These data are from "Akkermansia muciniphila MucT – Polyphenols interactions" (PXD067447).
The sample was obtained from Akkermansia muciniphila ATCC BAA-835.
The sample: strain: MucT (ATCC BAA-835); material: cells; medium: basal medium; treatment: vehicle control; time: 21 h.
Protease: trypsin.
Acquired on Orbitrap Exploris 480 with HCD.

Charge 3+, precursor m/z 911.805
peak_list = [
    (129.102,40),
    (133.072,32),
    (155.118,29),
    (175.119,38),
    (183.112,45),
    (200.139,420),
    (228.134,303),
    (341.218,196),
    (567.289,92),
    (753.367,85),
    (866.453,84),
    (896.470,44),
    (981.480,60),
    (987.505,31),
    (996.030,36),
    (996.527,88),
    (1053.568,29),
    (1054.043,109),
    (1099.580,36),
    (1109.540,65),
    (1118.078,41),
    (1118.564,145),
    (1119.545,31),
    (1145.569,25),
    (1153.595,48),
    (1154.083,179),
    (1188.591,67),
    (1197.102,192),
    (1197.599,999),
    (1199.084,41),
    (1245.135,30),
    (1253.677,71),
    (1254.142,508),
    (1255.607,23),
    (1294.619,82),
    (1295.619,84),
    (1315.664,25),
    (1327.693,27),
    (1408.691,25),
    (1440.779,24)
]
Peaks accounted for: y1 +R 175.12, y5 567.29, y6 +W 753.37, y7 +L 866.45, y8 +D 981.48, y9 +Q 1109.54, y11 +GQ 1294.62, y17^2 996.03, y19^2 +ED 1118.08, y20^2 +A 1153.60, y21^2 +S 1197.10, b2 +NL 228.13, b3 +I 341.22, b10 1099.58, y17-17^2 987.51, y21-17^2 1188.59, y22-17^2 1245.14, b20-18^2 1118.56, b21-18^2 1154.08, a2 200.14, y11 iso1 1295.62
Putative IDs:
  NLISAEDTVRNLLGQQDLWSAYAR (secure)
Modifications: none
Monoisotopic mass: 2732.3882 Da
Backbone bonds with an ion: 13 of 23
Organism: Akkermansia muciniphila